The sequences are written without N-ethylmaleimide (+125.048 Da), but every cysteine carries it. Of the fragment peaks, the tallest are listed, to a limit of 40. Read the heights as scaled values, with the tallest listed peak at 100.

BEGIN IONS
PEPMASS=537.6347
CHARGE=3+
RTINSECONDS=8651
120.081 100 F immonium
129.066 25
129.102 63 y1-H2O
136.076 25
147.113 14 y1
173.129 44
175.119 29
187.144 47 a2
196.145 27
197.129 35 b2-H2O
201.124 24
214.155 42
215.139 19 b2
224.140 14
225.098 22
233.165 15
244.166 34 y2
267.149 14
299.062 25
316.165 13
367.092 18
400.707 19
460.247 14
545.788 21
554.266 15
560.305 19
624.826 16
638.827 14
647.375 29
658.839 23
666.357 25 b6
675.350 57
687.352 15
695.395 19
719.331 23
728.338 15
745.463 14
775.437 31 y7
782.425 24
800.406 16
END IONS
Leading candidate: TLSHVQVAGFVDLPK - 90%
Monoisotopic mass: 1609.8828 Da
Residues whose order the peaks leave open: T1-L2, S3-Q6, V7-A8, G9-L13

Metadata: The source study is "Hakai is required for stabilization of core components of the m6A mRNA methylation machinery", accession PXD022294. Taxonomy: Drosophila melanogaster. Sample details: strain: S2R+; material: cells; genotype: control knockdown (lacZ dsRNA). Enzyme used for proteolysis: trypsin. Data were collected with HCD fragmentation on Q Exactive Plus.